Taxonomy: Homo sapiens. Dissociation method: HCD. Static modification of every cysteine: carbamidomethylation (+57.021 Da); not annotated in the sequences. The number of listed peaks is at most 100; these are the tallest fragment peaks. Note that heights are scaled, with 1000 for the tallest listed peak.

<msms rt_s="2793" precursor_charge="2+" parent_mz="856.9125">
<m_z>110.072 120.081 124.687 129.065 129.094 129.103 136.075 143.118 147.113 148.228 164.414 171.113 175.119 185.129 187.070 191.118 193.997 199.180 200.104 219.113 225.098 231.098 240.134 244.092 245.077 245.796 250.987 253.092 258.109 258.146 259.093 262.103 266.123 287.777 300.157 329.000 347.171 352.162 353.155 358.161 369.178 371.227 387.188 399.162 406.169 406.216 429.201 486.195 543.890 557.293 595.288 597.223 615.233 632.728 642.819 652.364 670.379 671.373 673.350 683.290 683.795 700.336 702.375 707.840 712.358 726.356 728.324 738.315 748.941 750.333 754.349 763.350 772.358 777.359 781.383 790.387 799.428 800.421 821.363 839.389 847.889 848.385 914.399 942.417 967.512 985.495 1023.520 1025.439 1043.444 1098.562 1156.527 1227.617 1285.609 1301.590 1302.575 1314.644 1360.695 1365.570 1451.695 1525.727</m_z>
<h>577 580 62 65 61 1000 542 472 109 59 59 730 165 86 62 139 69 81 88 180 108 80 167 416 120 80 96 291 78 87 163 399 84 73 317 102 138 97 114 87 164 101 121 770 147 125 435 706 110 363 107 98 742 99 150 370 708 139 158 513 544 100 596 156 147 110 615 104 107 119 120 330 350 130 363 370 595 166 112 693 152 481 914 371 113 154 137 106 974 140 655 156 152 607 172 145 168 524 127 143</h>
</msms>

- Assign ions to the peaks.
  110.07: Imm-H | 143.12: a2 | 171.11: b2 | 225.10: internal-SH | 231.10: internal-EE-28 | 240.13: internal-EK-18 | 244.09: y2-18 | 245.08: y2-17 | 258.15: internal-EK | 259.09: internal-EE | 262.10: y2 | 266.12: internal-HQ | 300.16: b3 | 353.16: internal-SHQ | 358.16: internal-VEE | 369.18: internal-EEK-18 | 371.23: internal-EKI | 387.19: internal-EEK | 399.16: y3 | 429.20: b4 | 486.20: y4 | 557.29: b5 | 597.22: y5-18 | 615.23: y5 | 642.82: y10^2 | 652.36: b6-18 | 670.38: b6 | 726.36: b12^2 | 728.32: y6 | 763.35: y12-17^2 | 781.38: b13-18^2 | 790.39: b13^2 | 799.43: b7 | 847.89: precursor-18^2 | 848.39: precursor-17^2 | 914.40: y7 | 985.50: b8 | 1025.44: y8-18 | 1043.44: y8 | 1098.56: b9 | 1156.53: y9 | 1227.62: b10 | 1314.64: b11 | 1451.70: b12

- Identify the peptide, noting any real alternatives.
  AVEEKIEWLESHQD - near certain